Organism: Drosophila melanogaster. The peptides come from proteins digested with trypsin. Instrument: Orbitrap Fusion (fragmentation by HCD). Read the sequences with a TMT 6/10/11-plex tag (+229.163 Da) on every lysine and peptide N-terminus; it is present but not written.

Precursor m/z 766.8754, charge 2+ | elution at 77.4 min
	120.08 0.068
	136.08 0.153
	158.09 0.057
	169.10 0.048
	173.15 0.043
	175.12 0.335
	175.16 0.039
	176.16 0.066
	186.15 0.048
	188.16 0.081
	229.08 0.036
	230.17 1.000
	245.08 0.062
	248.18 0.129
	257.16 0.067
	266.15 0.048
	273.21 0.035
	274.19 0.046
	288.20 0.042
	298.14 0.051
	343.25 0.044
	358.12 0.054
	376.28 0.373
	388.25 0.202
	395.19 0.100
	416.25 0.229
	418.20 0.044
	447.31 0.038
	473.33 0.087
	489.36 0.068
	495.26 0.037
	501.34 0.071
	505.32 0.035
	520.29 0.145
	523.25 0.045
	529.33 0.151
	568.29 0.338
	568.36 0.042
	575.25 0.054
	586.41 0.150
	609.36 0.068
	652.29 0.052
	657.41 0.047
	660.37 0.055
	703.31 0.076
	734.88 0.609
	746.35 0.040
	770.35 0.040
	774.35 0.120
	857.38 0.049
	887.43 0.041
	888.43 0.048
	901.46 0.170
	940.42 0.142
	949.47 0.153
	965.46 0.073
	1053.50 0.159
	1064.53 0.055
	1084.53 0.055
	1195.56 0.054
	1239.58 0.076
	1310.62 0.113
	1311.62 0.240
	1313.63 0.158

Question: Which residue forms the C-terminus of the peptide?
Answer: R, that is, arginine.

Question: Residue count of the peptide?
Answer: Number of residues: 10.

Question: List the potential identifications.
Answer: WLM(ox)SSDYMVR
Probability: 99%

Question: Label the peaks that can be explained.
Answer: 136.08 (immonium Y), 158.09 (y1-NH3), 175.12 (y1), 230.17 (cleaved tag), 257.16 (y2-NH3), 274.19 (y2), 388.25 (a1), 416.25 (b1), 501.34 (a2), 529.33 (b2), 568.29 (y4), 734.88 (precursor-CH4SO²⁺), 770.35 (y6), 857.38 (y7), 901.46 (b6-CH4SO), 940.42 (y8-CH4SO), 965.46 (b6), 1053.50 (y9-CH4SO), 1064.53 (b7-CH4SO), 1195.56 (b8-CH4SO)